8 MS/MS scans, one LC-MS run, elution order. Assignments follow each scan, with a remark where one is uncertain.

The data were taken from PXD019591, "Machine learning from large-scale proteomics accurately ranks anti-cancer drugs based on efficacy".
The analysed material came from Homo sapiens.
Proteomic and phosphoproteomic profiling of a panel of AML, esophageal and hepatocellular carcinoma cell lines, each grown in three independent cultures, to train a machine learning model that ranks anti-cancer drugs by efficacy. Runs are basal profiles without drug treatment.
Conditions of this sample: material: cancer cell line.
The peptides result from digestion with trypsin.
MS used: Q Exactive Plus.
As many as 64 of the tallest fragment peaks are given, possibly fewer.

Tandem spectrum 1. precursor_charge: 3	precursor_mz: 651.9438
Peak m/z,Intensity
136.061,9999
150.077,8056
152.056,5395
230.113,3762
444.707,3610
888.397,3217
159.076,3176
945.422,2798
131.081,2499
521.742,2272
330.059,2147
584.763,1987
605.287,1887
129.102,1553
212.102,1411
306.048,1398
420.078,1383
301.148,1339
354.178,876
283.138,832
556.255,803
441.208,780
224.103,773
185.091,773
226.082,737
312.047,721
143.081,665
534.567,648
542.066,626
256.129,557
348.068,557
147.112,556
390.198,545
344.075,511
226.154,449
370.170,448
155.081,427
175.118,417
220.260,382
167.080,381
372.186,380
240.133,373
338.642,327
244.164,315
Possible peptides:
* SAAAASAASGS[Phospho]PGPGEGSAGGEK (prob. 0.98)
Modified residues: phosphorylation on S11
Bond coverage: 10 of 22
Observed mass: 1952.810 Da
Order taken from the database: S1-A2, S6-S11, P14-E16, G17-A19, G20-E22
Ion assignments: b3+ at 230.113, y10++ at 444.707, y10+ at 888.397, b2+ at 159.076, y11+ at 945.422, a2+ at 131.081, y12++ at 521.742, y14-H3PO4++ at 584.763, y7+ at 605.287, y1-H2O+ at 129.102, b3-H2O+ at 212.102, b4+ at 301.148, b5-H2O+ at 354.178, b4-H2O+ at 283.138, y13-H3PO4++ at 556.255, b6-H2O+ at 441.208, int. AA at 143.081, y1+ at 147.112, y4+ at 390.198, int. PG at 155.081, b5+ at 372.186

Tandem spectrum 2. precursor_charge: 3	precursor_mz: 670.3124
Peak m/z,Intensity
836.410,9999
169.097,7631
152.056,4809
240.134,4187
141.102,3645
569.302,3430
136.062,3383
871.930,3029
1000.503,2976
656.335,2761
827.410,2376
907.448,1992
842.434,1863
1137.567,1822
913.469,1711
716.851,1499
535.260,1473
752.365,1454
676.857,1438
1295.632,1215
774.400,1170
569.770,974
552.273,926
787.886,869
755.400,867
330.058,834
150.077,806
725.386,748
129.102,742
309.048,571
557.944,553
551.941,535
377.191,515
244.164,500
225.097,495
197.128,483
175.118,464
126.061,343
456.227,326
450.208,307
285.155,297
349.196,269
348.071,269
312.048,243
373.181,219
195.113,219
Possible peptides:
* PAAPAAHSAHSASVSPVES[Phospho]R (prob. 0.95)
Modified residues: phosphorylation on S19
Bond coverage: 5 of 19
Observed mass: 2007.915 Da
Order taken from the database: P1-A2, P4-H10, S11-A12, S13-S19
Ion assignments: y17-H3PO4++ at 836.410, b2+ at 169.097, b3+ at 240.134, a2+ at 141.102, y5-H3PO4+ at 569.302, y18-H3PO4++ at 871.930, y10-H3PO4+ at 1000.503, y6-H3PO4+ at 656.335, y19-H3PO4++ at 907.448, y8-H3PO4+ at 842.434, y11-H3PO4+ at 1137.567, y9-H3PO4+ at 913.469, y14-H3PO4++ at 716.851, b12++ at 535.260, y15-H3PO4++ at 752.365, y13-H3PO4+ at 1295.632, b13-H2O++ at 569.770, y16-H3PO4++ at 787.886, y7-H3PO4+ at 755.400, int. PAAH at 377.191, int. HS at 225.097, int. PV at 197.128, y1+ at 175.118, b10++ at 456.227, y5-H3PO4++ at 285.155, y3-H3PO4+ at 373.181

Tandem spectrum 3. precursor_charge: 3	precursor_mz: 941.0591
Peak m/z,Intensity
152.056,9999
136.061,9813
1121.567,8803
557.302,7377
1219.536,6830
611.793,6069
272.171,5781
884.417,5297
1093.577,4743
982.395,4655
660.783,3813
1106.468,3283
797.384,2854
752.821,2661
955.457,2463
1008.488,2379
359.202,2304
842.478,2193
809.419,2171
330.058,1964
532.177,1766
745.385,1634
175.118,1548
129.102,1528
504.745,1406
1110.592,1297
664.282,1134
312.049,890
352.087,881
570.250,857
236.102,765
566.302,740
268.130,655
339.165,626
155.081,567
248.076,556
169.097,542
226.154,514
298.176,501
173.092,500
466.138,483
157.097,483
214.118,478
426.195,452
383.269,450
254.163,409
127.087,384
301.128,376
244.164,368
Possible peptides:
* ATAS[Phospho]PRPSSGNIPS[Phospho]SPTASGGGS[Phospho]PTSPR (prob. 0.90)
Modified residues: phosphorylation on S4, phosphorylation on S14 and phosphorylation on S23
Bond coverage: 9 of 27
Observed mass: 2820.155 Da
Order taken from the database: A1-T2, A3-R6, P7-N11, P13-A18, S19-S23, P24-T25
Ion assignments: b12-H3PO4+ at 1121.567, y5+ at 557.302, b12+ at 1219.536, y2+ at 272.171, y10-H3PO4+ at 884.417, y10+ at 982.395, y14-H2O++ at 660.783, b11+ at 1106.468, y9-H3PO4+ at 797.384, y16-H3PO4++ at 752.821, y11-H3PO4+ at 955.457, b11-H3PO4+ at 1008.488, y3+ at 359.202, y1+ at 175.118, b11-H3PO4++ at 504.745, b6+ at 664.282, int. PS[Phospho]S at 352.087, b6-H3PO4+ at 566.302, b2-H2O+ at 155.081, b2+ at 173.092

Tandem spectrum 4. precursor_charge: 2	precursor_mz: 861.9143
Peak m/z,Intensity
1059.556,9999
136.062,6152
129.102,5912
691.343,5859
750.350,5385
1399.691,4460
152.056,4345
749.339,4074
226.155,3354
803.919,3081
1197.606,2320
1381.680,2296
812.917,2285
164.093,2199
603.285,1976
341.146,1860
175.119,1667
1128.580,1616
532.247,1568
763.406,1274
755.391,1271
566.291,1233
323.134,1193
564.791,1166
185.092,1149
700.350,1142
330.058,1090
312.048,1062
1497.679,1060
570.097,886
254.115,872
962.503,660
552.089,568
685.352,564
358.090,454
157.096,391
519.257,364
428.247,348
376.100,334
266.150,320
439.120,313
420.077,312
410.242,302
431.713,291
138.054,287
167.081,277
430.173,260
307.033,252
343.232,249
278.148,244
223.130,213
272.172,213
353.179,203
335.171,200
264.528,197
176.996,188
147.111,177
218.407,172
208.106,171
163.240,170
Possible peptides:
* PKPSSS[Phospho]PVIFAGGQDR (prob. 0.98)
Modified residues: phosphorylation on S6
Bond coverage: 8 of 15
Observed mass: 1721.814 Da
Order taken from the database: P1-K2, P3-S4, S5-S6, V8-I9, G12-D15
Ion assignments: y10+ at 1059.556, y7+ at 750.350, y14-H3PO4+ at 1399.691, y14++ at 749.339, b2+ at 226.155, p-H3PO4++ at 812.917, y6+ at 603.285, y1+ at 175.119, y11-H3PO4+ at 1128.580, y5+ at 532.247, b6-H3PO4+ at 566.291, y11-H3PO4++ at 564.791, int. PS at 185.092, y14-H3PO4++ at 700.350, y14+ at 1497.679, y9+ at 962.503, int. PS-CO at 157.096, int. PSSS[Phospho] at 439.120, b4+ at 410.242, int. PS-H2O at 167.081

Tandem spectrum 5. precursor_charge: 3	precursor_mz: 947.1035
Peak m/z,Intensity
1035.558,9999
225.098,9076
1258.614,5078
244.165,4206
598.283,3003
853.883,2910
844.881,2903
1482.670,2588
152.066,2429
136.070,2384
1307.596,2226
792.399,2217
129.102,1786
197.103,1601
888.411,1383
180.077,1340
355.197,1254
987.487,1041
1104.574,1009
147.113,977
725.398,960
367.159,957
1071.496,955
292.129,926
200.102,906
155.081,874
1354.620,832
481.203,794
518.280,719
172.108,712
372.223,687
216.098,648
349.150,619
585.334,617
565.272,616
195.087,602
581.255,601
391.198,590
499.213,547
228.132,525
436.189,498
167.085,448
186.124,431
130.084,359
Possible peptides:
* HSPQMSQFQSLTHQS[Phospho]PPQQNVQPK (prob. 0.75)
* HSPQMS[Phospho]QFQSLTHQSPPQQNVQPK (prob. 0.05)
These differ only in where the modification sits.
Observed mass: 2838.289 Da
Ion assignments for the first candidate: y9+ at 1035.558, b2+ at 225.098, y2+ at 244.165, b15-H3PO4++ at 853.883, y1-H2O+ at 129.102, a2+ at 197.103, y3-NH3+ at 355.197, y10-H3PO4+ at 1104.574, y1+ at 147.113, b12-H2O+ at 1354.620, y9++ at 518.280, y3+ at 372.223, int. SQ at 216.098, y5+ at 585.334, int. PPQQN at 565.272, b5+ at 581.255, int. VQ at 228.132, y1-NH3+ at 130.084

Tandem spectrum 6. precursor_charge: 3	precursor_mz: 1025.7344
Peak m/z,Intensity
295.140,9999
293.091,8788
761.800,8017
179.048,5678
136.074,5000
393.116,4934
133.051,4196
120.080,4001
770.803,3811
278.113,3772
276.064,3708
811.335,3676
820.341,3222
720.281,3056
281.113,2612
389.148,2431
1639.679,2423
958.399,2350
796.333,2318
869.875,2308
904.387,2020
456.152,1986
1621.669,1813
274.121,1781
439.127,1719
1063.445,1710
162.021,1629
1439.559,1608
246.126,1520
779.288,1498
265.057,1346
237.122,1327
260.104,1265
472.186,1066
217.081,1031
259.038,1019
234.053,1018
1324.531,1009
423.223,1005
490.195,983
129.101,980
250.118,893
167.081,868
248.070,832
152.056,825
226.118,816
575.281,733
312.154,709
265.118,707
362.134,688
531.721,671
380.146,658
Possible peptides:
* S[Phospho]PQPPVEEEDEHFDDTVVC[Carbamidomethyl]LDTYNC[Carbamidomethyl] (prob. 0.90)
Modified residues: phosphorylation on S1, carbamidomethylation on C19 and carbamidomethylation on C25
Bond coverage: 5 of 24
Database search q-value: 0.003
Observed mass: 3074.181 Da
Order taken from the database: S1-P2, P4-T22
Ion assignments: b3-H3PO4+ at 295.140, y2+ at 293.091, y1+ at 179.048, imm Y at 136.074, b3+ at 393.116, imm F at 120.080, int. YN at 278.113, y2-NH3+ at 276.064, int. C[Carbamidomethyl]LD at 389.148, y3+ at 456.152, int. C[Carbamidomethyl]L at 274.121, y3-NH3+ at 439.127, int. C[Carbamidomethyl]L-CO at 246.126, b2+ at 265.057, int. TY-CO at 237.122, int. VC[Carbamidomethyl] at 260.104, int. DT at 217.081, int. PPVE at 423.223, int. C[Carbamidomethyl]LDT at 490.195, int. YN-CO at 250.118, b2-H3PO4+ at 167.081, int. PQ at 226.118, int. TY at 265.118, int. DTY-H2O at 362.134, int. DTY at 380.146

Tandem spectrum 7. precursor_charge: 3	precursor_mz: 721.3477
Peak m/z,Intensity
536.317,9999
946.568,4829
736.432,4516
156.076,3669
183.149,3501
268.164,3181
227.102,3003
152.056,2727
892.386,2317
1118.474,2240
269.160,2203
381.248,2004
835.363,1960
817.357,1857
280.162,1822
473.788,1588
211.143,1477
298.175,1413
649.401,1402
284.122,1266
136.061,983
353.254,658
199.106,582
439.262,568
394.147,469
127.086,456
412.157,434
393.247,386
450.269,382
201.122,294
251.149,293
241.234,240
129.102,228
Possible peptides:
* GGGGGGS[Phospho]PGPTAGPEPLSLPGILH (prob. 0.85)
* GGGGGGSPGPT[Phospho]AGPEPLSLPGILH (prob. 0.05)
These differ only in where the modification sits.
Modified residues: phosphorylation on S7
Bond coverage: 7 of 23
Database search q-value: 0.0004
Observed mass: 2161.021 Da
Order taken from the database: G1-E15, P16-L17, G21-I22
Ion assignments for the first candidate: y5+ at 536.317, y9+ at 946.568, y7+ at 736.432, y1+ at 156.076, int. PL-CO at 183.149, int. LPG at 268.164, int. PE at 227.102, b13-H3PO4+ at 892.386, b15-H3PO4+ at 1118.474, y2+ at 269.160, int. LPGI at 381.248, b12-H3PO4+ at 835.363, int. PLS-H2O at 280.162, y9++ at 473.788, int. PL at 211.143, int. PLS at 298.175, y6+ at 649.401, int. GPE at 284.122, int. PT at 199.106, y4+ at 439.262, b7-H3PO4+ at 412.157, int. LS at 201.122, y2-H2O+ at 251.149

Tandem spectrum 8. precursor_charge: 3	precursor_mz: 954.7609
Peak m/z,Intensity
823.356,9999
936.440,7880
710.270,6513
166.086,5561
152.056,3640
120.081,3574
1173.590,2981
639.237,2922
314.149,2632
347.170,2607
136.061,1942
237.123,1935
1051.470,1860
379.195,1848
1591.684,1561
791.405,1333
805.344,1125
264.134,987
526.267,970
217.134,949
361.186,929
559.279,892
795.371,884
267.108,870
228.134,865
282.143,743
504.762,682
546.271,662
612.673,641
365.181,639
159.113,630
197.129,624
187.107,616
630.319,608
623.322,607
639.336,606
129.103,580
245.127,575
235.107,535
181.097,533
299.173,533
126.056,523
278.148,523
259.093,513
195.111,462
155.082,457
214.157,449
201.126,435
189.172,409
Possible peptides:
* HEDEQALLDQNS[Phospho]QTPPPSPFSVQAF (prob. 0.50)
* HEDEQALLDQNSQT[Phospho]PPPSPFSVQAF (prob. 0.40)
These differ only in where the modification sits.
Observed mass: 2861.261 Da
Ion assignments for the first candidate: b7+ at 823.356, b8+ at 936.440, b6+ at 710.270, y1+ at 166.086, imm F at 120.081, y11+ at 1173.590, b5+ at 639.237, y3-H2O+ at 347.170, y2+ at 237.123, b9+ at 1051.470, int. PPPS at 379.195, b14-H3PO4+ at 1591.684, b7-H2O+ at 805.344, int. PPS-H2O at 264.134, int. PPSPF at 526.267, int. PF-CO at 217.134, b2+ at 267.108, int. VQ at 228.134, int. PPS at 282.143, y3+ at 365.181, int. SV-CO at 159.113, int. SV at 187.107, int. PFSVQA at 630.319, int. PPPSPF at 623.322, int. PF at 245.127, int. FS at 235.107, int. VQA at 299.173, int. PP at 195.111